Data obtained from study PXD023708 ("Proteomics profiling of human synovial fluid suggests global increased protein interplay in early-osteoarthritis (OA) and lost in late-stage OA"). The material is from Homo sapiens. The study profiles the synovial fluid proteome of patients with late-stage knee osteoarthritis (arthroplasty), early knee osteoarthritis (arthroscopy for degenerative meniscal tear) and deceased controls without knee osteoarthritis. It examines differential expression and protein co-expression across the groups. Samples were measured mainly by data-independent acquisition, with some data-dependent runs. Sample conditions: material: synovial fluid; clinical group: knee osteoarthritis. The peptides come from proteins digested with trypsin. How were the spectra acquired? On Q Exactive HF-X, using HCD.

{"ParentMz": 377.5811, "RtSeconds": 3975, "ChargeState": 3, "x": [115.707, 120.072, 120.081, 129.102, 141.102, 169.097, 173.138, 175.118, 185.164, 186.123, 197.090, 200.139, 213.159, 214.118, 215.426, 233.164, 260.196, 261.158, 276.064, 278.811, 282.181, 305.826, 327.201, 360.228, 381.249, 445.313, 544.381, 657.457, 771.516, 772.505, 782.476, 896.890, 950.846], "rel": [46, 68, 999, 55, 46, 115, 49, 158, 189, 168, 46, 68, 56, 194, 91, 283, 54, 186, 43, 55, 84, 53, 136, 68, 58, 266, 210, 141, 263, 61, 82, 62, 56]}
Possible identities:
#1 FLVNLVK(+57.02)LK (prob. 90%)
Mods: carbamidomethylation on K7
Chemical formula: C55H95N13O12
Calculated mass: 1129.7223 Da
Mass error: -0.7 ppm
Matched intensity: 72%
Backbone bonds with an ion: 6 of 8
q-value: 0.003
From protein: Afamin (AFM, P43652)
Taxon: Homo sapiens
Measured neutral mass: 1129.721 Da
Order not shown by the fragments: F1-L2, L8-K9
Peak assignments: 120.08 (imm. F) | 129.10 (y1-H2O) | 185.16 (LV-CO internal) | 186.12 (VN-CO internal) | 213.16 (LV internal) | 214.12 (VN internal) | 233.16 (a2) | 260.20 (y2) | 261.16 (b2) | 327.20 (LVN internal) | 360.23 (b3) | 445.31 (y3) | 544.38 (y4) | 657.46 (y5) | 771.52 (y6)